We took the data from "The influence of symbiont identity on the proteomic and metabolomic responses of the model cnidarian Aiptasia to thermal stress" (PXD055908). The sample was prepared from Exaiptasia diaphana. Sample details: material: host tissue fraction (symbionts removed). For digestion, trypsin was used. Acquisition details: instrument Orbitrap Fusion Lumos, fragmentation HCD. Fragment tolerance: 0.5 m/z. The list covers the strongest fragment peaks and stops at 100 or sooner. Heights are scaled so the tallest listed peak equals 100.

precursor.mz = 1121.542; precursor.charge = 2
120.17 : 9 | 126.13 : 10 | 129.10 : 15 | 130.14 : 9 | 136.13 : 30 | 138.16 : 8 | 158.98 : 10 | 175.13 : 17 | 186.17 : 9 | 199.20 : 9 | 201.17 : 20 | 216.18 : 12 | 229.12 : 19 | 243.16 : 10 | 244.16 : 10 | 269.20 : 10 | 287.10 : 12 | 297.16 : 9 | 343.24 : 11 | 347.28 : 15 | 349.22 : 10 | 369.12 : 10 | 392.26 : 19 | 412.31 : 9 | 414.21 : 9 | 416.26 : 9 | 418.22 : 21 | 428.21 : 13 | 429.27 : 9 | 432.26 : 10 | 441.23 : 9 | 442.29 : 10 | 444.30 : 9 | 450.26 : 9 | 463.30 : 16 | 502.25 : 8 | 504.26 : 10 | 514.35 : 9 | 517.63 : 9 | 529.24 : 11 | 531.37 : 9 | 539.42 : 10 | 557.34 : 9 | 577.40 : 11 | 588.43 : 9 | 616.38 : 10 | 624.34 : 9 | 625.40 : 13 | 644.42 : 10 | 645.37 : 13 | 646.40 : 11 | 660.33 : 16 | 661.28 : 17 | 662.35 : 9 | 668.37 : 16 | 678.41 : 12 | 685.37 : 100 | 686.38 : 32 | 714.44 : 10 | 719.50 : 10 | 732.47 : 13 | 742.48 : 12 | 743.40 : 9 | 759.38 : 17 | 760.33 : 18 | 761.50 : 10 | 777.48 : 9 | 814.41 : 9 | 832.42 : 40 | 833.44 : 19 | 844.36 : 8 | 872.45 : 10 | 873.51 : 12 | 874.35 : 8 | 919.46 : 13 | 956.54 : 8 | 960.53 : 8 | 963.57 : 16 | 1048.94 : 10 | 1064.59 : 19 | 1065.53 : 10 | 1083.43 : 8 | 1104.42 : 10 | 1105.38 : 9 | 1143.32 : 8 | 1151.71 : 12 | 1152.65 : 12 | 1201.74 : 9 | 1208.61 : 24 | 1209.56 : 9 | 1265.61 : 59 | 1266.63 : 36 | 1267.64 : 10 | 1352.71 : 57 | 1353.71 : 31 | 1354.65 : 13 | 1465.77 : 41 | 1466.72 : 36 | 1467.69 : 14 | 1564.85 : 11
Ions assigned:
175.13 y(1) +R
347.28 y(2) +D[Carbamidomethyl]
418.22 y(3) +A
531.37 y(4) +I
588.43 y(5) +G
685.37 y(6) +P
832.42 y(7) +F
963.57 y(8) +M
1064.59 y(9) +T
1151.71 y(10) +S
1208.61 y(11) +G
1265.61 y(12) +G
1352.71 y(13) +S
1465.77 y(14) +L
1564.85 y(15) +V
229.12 b(2) +DL
392.26 b(3) +Y
463.30 b(4) +A
577.40 b(5) +N
678.41 b(6) +T
777.48 b(7) +V
514.35 y(4)-NH3
814.41 y(7)-H2O
660.33 b(6)-H2O
661.28 b(6)-NH3
759.38 b(7)-H2O
760.33 b(7)-NH3
872.45 b(8)-H2O
873.51 b(8)-NH3
960.53 b(9)-NH3
201.17 a(2)
120.17 imm F
136.13 imm Y
662.35 b(6)-NH3 M+1
686.38 y(6) M+1
761.50 b(7)-NH3 M+1
833.44 y(7) M+1
874.35 b(8)-NH3 M+1
1065.53 y(9) M+1
1209.56 y(11) M+1
1266.63 y(12) M+1
1353.71 y(13) M+1
1466.72 y(14) M+1
Sequences that fit:
1) DLYANTVLSGGSTMFPGIAD[Carbamidomethyl]R, highly likely
PTMs: carbamidomethylation on D20
Calculated monoisotopic mass: 2241.0736 Da
Share of listed intensity explained: 61%
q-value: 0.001